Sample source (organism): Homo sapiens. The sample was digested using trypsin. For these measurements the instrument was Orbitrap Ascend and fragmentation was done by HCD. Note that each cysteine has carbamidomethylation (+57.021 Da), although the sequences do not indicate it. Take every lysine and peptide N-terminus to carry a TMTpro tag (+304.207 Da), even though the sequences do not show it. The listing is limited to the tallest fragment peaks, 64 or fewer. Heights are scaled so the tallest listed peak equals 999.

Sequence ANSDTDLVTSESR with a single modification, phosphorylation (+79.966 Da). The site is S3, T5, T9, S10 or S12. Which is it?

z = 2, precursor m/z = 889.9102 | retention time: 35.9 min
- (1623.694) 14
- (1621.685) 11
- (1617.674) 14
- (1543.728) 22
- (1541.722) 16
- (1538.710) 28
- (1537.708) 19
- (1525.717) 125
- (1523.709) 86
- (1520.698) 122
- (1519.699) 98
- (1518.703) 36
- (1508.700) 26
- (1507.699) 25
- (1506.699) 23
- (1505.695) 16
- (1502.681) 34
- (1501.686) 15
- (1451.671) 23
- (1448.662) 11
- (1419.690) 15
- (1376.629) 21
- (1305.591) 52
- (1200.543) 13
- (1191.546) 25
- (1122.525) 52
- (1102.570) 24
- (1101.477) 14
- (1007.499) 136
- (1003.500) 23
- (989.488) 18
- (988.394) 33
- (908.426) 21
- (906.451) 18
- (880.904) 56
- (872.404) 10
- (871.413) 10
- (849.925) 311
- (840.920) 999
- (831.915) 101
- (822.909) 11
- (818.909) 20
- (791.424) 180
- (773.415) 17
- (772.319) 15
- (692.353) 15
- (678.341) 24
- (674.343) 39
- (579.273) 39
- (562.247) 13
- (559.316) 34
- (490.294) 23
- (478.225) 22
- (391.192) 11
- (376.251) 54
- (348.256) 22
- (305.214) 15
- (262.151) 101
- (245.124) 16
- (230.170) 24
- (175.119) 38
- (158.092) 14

S3 bears the modification, and the peptide is ANS(ph)DTDLVTSESR. The ions b4 at 772.319, y9 at 1007.499 and y10 at 1122.525 fit S3 and not T5. When tested against y7 at 791.424, y9 at 1007.499 and y10 at 1122.525, the placement at S3 holds and the placement at T9 does not. The fragment evidence, y7 at 791.424, y9 at 1007.499 and y10 at 1122.525, agrees with S3 but not with S10.

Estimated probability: 0.99
Peak labels: precursor-H3PO4++ = 840.920, y7 = 791.424, y9 = 1007.499, y2 = 262.151, precursor-H2O++ = 880.904, b1 = 376.251, y12-H3PO4 = 1305.591, y10 = 1122.525, b4-H3PO4 = 674.343, y5 = 579.273, y1 = 175.119, b3-H3PO4 = 559.316, b6 = 988.394, y11-H3PO4 = 1191.546, y6 = 678.341, b8-H3PO4 = 1102.570, b7-H3PO4 = 1003.500, b2 = 490.294, a1 = 348.256, y4 = 478.225, y8 = 906.451, y9-H2O = 989.488, y7-H2O = 773.415, y2-NH3 = 245.124, b4 = 772.319, whole tag = 305.214, b11-H3PO4 = 1419.690, y1-NH3 = 158.092, b7 = 1101.477, y5-NH3 = 562.247, b8 = 1200.543, y3 = 391.192